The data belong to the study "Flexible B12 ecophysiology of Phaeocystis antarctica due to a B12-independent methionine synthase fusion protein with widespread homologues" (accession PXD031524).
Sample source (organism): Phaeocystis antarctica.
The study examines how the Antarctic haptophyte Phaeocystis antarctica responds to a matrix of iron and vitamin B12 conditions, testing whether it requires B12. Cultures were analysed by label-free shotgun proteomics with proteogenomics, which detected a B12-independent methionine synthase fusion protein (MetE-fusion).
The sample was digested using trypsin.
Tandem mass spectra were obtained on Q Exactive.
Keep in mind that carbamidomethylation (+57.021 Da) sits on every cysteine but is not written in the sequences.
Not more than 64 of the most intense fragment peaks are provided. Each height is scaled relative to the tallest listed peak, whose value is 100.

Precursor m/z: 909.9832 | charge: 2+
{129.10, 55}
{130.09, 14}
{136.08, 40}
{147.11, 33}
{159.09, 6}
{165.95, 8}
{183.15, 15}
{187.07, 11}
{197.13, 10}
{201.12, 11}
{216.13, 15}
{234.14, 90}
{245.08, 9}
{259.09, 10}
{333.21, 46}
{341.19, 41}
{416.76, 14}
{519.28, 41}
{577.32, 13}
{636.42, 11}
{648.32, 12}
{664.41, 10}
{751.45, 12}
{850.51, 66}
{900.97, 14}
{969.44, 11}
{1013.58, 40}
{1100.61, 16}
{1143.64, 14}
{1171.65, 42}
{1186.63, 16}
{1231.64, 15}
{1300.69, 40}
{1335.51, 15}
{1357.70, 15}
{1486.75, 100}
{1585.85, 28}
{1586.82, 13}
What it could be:
- [+42.0106]-AARPLISVYSAEGEVSK (0.99)
Modified residues: acetylation on the N-terminus
Theoretical neutral mass: 1817.9523 Da
Precursor mass error: -0.3 ppm
Intensity explained: 84%
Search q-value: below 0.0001
Protein's organism: Phaeocystis antarctica
Neutral mass: 1817.952 Da
Order not fixed by the main ion series: A1-R3, P4-I6
Annotation:
  129.10 y1-H2O+
  130.09 y1-NH3+
  136.08 immonium Y
  147.11 y1+
  187.07 internal-EG
  201.12 internal-IS
  216.13 y2-H2O+
  234.14 y2+
  333.21 y3+
  341.19 b3+
  416.76 b8-H2O++
  519.28 y5+
  577.32 b11-H2O++
  636.42 a6+
  648.32 y6+
  664.41 b6+
  751.45 b7+
  850.51 b8+
  900.97 precursor-H2O++
  1013.58 b9+
  1100.61 b10+
  1143.64 a11+
  1171.65 b11+
  1300.69 b12+
  1357.70 b13+
  1486.75 b14+